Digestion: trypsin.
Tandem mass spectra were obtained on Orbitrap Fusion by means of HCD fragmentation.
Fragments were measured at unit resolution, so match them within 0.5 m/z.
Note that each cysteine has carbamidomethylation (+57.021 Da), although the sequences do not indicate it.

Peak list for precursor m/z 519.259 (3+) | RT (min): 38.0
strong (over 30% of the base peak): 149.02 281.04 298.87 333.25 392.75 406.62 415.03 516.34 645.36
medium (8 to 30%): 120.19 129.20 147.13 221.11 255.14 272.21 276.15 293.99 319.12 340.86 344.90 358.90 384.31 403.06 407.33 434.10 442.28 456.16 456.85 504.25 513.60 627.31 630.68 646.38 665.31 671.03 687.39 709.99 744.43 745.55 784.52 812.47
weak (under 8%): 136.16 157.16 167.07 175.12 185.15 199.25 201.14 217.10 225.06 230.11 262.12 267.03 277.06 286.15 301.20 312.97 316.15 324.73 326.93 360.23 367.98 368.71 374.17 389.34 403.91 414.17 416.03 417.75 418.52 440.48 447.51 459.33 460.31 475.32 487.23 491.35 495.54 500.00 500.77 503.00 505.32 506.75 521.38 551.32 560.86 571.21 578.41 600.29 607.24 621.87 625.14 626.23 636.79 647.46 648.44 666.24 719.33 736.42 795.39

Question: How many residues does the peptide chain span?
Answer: Residue count: 12.

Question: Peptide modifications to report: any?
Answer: No modification to report.

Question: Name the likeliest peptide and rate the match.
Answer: HRPCNFVEIMPR 99%

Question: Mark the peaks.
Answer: F immonium = 120.19, y1-H2O = 157.16, y1 = 175.12, y2-NH3 = 255.14, y2 = 272.21, b2-H2O or b4++ = 276.15, b5++ = 333.25, b6++ = 406.62, b7++ = 456.16, precursor-H2O+++ = 513.60, y4 = 516.34, b4 = 551.32, y5-H2O = 627.31, y5 = 645.36, y5 isotope = 646.38, b5 = 665.31, b5 isotope = 666.24, y11++ = 709.99, y6 = 744.43, y6 isotope = 745.55, b6 = 812.47